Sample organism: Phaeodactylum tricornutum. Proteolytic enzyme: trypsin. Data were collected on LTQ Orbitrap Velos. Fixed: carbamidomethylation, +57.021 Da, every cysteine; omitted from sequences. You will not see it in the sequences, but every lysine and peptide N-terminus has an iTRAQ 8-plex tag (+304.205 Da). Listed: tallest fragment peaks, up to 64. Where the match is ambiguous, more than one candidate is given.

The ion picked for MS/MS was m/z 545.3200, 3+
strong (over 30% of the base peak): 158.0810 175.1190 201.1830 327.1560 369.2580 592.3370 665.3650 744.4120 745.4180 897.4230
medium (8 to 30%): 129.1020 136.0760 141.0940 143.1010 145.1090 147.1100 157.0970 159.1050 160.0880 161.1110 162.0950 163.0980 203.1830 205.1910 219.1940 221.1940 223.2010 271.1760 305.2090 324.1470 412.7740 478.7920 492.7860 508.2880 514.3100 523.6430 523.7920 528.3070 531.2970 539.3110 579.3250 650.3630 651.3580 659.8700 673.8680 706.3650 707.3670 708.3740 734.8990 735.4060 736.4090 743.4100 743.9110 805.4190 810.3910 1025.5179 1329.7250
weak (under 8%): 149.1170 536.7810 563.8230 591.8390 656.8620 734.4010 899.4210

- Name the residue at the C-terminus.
  Residue: arginine (R).

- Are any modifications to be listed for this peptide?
  No, none.

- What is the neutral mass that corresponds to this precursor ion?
  The value is 1632.938 Da, the product of (m/z − 1.00728) and 3.

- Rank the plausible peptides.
  KSCAAGYIR, 0.90

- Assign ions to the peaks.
  897.4230: y(8)
175.1190: y(1)
369.2580: b(1)(2+)
592.3370: b(6)(2+)
673.8680: b(7)(2+)
650.3630: y(6)
528.3070: b(4)(2+)
810.3910: y(7)
579.3250: y(5)
136.0760: imm(Y)
508.2880: y(4)
412.7740: b(2)(2+)
305.2090: whole tag
271.1760: y(2)-NH3
492.7860: b(3)(2+)
539.3110: precursor-H2O(3+)
563.8230: b(5)(2+)

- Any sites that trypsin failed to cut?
  1; cleavage was missed after K1.